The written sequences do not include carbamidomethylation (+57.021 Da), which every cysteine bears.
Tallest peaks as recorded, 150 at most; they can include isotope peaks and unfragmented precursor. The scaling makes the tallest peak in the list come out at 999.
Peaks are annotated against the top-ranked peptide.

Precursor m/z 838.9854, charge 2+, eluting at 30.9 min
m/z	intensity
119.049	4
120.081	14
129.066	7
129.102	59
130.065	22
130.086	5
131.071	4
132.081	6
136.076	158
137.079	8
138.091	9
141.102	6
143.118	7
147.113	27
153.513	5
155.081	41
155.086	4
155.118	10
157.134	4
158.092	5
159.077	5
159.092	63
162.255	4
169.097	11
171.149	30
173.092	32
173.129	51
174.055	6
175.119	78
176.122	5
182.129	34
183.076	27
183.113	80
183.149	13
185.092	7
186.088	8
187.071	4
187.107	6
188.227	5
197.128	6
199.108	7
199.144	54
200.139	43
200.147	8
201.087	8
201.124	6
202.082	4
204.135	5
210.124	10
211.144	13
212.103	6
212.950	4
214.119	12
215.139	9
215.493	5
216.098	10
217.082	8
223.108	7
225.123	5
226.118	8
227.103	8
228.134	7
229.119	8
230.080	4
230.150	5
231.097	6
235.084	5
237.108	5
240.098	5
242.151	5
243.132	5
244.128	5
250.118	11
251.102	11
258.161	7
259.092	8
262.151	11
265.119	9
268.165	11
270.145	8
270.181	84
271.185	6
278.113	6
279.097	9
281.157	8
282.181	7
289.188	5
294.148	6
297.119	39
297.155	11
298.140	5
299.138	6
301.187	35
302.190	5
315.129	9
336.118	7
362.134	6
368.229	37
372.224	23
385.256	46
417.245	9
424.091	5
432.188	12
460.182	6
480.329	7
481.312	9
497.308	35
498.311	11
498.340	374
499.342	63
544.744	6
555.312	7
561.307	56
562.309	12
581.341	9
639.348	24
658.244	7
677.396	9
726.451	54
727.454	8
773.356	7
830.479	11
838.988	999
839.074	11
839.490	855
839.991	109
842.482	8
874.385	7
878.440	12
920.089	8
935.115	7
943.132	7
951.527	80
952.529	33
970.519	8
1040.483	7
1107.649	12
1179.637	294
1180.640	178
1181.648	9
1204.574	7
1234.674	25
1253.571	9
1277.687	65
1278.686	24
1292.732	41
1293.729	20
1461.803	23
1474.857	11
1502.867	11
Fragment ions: 175.119 = y1 +R | 385.256 = y3 +PI | 498.340 = y4 +L | 726.451 = y6 +ID | 970.519 = y8 +ED | 199.144 = b2 +VV | 270.181 = b3 +A | 951.527 = b9 | 1179.637 = b11 +ID | 1292.732 = b12 +L | 1502.867 = b14 +PI | 158.092 = y1-NH3 | 368.229 = y3-NH3 | 480.329 = y4-H2O | 481.312 = y4-NH3 | 1277.687 = y11-NH3 | 639.348 = y11-NH3 2+ | 1461.803 = y13-NH3 | 171.149 = a2 | 1474.857 = a14 | 830.479 = precursor-NH3 2+ | 838.988 = precursor 2+ | 141.102 = internal PA-CO | 169.097 = internal PA | 183.149 = internal LP-CO | 201.124 = internal DI-CO | 211.144 = internal LP | 229.119 = internal DI | 282.181 = internal ALP | 176.122 = y1 M+1 | 200.147 = b2 M+1 | 271.185 = b3 M+1 | 499.342 = y4 M+1 | 727.454 = y6 M+1 | 839.490 = precursor 2+ M+1 | 839.991 = precursor 2+ M+2 | 952.529 = b9 M+1 | 1180.640 = b11 M+1 | 1181.648 = b11 M+2 | 1278.686 = y11-NH3 M+1 | 1293.729 = b12 M+1
Plausible peptides: {"VVALPAREDIDLPIR": "90%"}
Molecular formula: C75H129N21O22; Calculated monoisotopic mass: 1675.9621 Da; Error: -3.5 ppm; Share of listed intensity explained: 71%; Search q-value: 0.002; Protein match: Small ribosomal subunit protein uS4 (rpsD, A3DJK0)

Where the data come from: Sample conditions: organism: SEM1b microbial consortium (Ruminiclostridium thermocellum, Coprothermobacter proteolyticus, Methanothermobacter thermautotrophicus and others); material: cells from culture; medium: spruce cellulose medium; time: 13 h. The proteins were cleaved with trypsin. Fragment spectra were generated by HCD and measured on Q Exactive.